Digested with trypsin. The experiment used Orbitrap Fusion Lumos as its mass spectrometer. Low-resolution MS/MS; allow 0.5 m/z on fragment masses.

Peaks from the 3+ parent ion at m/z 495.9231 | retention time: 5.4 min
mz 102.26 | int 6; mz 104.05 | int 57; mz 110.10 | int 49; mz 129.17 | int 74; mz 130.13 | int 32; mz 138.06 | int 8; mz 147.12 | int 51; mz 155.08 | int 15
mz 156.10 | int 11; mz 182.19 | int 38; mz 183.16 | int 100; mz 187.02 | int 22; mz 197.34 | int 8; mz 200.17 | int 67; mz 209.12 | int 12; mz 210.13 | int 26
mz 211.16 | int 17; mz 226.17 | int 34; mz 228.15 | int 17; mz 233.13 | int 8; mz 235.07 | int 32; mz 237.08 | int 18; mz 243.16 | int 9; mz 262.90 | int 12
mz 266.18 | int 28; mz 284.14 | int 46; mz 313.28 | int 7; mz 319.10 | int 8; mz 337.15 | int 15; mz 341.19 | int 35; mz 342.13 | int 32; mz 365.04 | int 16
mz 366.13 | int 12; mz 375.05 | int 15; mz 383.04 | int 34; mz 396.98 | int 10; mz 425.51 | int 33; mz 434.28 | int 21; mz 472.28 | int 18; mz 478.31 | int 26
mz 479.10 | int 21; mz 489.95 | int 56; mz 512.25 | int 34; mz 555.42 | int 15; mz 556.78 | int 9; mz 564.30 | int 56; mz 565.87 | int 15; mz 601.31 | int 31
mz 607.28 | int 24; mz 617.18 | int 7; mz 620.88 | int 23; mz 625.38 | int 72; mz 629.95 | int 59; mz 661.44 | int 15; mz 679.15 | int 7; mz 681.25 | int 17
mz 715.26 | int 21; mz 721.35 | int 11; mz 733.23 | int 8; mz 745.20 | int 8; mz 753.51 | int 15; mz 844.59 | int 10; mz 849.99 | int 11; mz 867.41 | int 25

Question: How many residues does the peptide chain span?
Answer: 12 residues long.

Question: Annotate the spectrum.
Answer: y1 +K 147.12, y2 +H 284.14, y4 +EV 512.25, y5 +L 625.38, y5++ 313.28, y6 +K 753.51, y7 +N 867.41, y7++ 434.28, y9++ +ME 564.30, y10++ +M 629.95, y11++ +V 679.15, b2 +QV 228.15, b6 733.23, y2-H2O 266.18, y5-H2O 607.28, y9-H2O++ 555.42, b2-H2O 210.13, b6-H2O 715.26, b11-H2O++ 661.44, a2 200.17, parent-H2O+++ 489.95, immonium M 104.05, immonium H 110.10

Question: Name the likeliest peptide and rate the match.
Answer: QVMMENKLEVHK
How sure: high, 99%

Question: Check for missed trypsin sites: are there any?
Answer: 1, namely after K7.

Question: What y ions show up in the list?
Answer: y1, y2, y4, y5, y6, y7, y9, y10 and y11.